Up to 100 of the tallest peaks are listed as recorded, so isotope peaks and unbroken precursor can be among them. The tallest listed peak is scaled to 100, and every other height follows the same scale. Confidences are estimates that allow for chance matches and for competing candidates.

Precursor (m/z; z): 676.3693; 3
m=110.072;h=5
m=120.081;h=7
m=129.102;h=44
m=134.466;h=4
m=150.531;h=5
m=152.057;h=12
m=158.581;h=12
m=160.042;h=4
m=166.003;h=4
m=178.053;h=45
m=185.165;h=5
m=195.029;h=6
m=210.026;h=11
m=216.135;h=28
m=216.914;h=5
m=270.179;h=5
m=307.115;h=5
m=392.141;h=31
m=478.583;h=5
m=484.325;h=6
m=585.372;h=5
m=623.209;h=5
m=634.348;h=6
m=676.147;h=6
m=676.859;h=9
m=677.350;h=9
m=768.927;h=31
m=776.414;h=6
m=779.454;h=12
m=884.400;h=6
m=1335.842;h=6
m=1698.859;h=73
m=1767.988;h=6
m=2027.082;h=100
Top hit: SKIFEDNSLTIGHTPLVR
Probability correct: 90%
Mods: none
Precursor mass error: +0.7 ppm
Share of listed intensity explained: 13%
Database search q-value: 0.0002
Source protein: Cysteine synthase A (cysK, P0ABK6)
Position in protein: 2-19
Taxon: Escherichia coli
Precursor neutral mass: 2026.086 Da
Residues whose order the peaks leave open: S1-K2, I3-F4, E5-I11, G12-H13, P15-R18
Peak assignments: 110.07 imm(H) | 120.08 imm(F) | 216.14 b2 | 484.33 y4 | 585.37 y5 | 776.41 y14++ | 779.45 y7

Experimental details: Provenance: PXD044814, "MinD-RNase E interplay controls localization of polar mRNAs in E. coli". The material is from Escherichia coli. Recorded for this sample: strain: chi1488 (minicell-producing); material: minicells (cell poles); extract: anti-GFP pull-down of MS2-GFP-bound RNA, on-bead tryptic digest. Digestion protease: trypsin. Acquisition instrument: Q Exactive Plus. Note that fragments of known charge are reported as if singly charged.